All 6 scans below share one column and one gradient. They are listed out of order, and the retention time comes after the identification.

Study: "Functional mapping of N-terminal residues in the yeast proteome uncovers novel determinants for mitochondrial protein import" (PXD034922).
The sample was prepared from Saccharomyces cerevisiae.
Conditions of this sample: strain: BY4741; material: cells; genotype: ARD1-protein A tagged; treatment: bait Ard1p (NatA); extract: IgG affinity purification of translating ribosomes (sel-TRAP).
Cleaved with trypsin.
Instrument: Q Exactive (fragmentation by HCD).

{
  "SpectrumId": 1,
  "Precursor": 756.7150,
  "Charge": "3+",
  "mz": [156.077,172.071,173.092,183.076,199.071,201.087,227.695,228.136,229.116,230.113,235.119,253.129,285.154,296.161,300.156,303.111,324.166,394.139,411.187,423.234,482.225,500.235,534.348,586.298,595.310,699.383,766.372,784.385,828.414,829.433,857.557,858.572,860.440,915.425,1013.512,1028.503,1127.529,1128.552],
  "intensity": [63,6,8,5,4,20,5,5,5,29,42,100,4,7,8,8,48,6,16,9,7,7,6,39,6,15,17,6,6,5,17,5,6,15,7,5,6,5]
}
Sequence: EAIDALNGMLLNGQEIYVAPH (confidence 99%)
Labelled peaks:
y1+: 156.077
internal-NG: 172.071
a2+: 173.092
b2-H2O+: 183.076
b2+: 201.087
internal-LN: 228.136
internal-ID: 229.116
y2-H2O+: 235.119
y2+: 253.129
internal-LNG: 285.154
b3-H2O+: 296.161
internal-AID: 300.156
internal-NGM: 303.111
y3+: 324.166
b4-H2O+: 411.187
y4+: 423.234
b5-H2O+: 482.225
b5+: 500.235
y5+: 586.298
b6-H2O+: 595.310
y6+: 699.383
b8-H2O+: 766.372
b8+: 784.385
y7+: 828.414
b9+: 915.425
y9+: 1013.512
b10+: 1028.503
RT (min): 71.4

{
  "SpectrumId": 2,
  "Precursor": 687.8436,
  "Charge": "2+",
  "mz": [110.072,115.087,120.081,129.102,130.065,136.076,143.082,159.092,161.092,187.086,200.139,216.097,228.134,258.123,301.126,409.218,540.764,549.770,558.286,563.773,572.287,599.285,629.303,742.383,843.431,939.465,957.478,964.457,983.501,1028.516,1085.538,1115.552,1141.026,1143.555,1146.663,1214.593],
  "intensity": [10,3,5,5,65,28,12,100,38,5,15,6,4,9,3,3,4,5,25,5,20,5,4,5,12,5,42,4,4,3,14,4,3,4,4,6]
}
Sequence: YGITHGLTNWAAA (confidence 99%)
Labelled peaks:
imm. H: 110.072
imm. Y: 136.076
y2-H2O+: 143.082
imm. W: 159.092
y2+: 161.092
internal-TN: 216.097
internal-WA: 258.123
internal-NW: 301.126
internal-GITH: 409.218
b10-NH3++: 563.773
b5+: 572.287
b11-NH3++: 599.285
b6+: 629.303
b7+: 742.383
b8+: 843.431
b9-H2O+: 939.465
b9+: 957.478
b10+: 1143.555
b11+: 1214.593
RT (min): 46.8

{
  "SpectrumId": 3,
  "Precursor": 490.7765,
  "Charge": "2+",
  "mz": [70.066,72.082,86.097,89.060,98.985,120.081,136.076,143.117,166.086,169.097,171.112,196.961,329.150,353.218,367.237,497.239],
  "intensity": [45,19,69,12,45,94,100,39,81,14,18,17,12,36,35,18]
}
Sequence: AVITVPAYF (confidence 99%)
Labelled peaks:
imm. P: 70.066
imm. V: 72.082
imm. L/I: 86.097
imm. F: 120.081
imm. Y: 136.076
a2+: 143.117
y1+: 166.086
internal-PA: 169.097
b2+: 171.112
y2+: 329.150
b4-H2O+: 367.237
y4+: 497.239
RT (min): 68.5

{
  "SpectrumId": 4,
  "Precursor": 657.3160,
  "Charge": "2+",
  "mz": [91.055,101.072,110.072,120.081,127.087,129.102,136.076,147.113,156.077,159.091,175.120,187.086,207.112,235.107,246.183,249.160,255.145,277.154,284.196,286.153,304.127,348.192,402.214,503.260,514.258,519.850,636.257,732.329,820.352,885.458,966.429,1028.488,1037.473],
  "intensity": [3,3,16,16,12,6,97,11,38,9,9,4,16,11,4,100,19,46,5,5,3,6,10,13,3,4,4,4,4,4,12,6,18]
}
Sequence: IYASFNDTFVH (confidence 90%)
Labelled peaks:
imm. H: 110.072
imm. F: 120.081
imm. Y: 136.076
y1+: 156.077
internal-YA-CO: 207.112
internal-YA: 235.107
a2+: 249.160
y2+: 255.145
b2+: 277.154
b3+: 348.192
y3+: 402.214
y4+: 503.260
y6+: 732.329
y8+: 966.429
y9+: 1037.473
RT (min): 48.4

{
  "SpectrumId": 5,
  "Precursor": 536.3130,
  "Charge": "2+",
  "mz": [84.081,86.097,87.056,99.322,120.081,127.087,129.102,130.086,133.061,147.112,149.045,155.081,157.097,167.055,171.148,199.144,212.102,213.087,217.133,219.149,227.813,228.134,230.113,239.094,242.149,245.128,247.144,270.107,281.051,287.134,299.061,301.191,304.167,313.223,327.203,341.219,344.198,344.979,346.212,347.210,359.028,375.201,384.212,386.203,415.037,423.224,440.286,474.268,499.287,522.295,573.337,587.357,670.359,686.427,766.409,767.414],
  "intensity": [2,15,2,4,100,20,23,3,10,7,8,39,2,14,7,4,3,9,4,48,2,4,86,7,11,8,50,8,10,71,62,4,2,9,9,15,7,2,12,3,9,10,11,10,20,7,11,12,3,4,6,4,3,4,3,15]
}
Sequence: FVVVGALVGPN (confidence 99%)
Labelled peaks:
imm. L/I: 86.097
imm. N: 87.056
imm. F: 120.081
internal-GP-CO: 127.087
internal-VG-CO: 129.102
y1+: 133.061
internal-GP: 155.081
internal-VG: 157.097
internal-VV-CO: 171.148
internal-VV: 199.144
y2-H2O+: 212.102
y2-NH3+: 213.087
a2+: 219.149
internal-VGA: 228.134
y2+: 230.113
internal-GAL: 242.149
b2+: 247.144
y3-NH3+: 270.107
y3+: 287.134
internal-VVGA: 327.203
internal-VGAL: 341.219
b3+: 346.212
y4+: 386.203
y5+: 499.287
b6+: 573.337
b7+: 686.427
RT (min): 63.7

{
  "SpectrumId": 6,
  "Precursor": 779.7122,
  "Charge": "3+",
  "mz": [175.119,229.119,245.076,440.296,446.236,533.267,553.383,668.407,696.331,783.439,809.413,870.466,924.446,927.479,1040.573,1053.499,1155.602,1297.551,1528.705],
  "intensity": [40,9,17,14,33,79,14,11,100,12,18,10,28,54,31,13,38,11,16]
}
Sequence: RGIIIDDSGLDEEDLYSGVDR (confidence 99%)
Labelled peaks:
y1+: 175.119
internal-ID: 229.119
internal-DE: 245.076
b4+: 440.296
y4+: 446.236
y5+: 533.267
b5+: 553.383
b6+: 668.407
y6+: 696.331
b7+: 783.439
y7+: 809.413
b8+: 870.466
y8+: 924.446
b9+: 927.479
b10+: 1040.573
y9+: 1053.499
b11+: 1155.602
y11+: 1297.551
b14+: 1528.705
RT (min): 53.0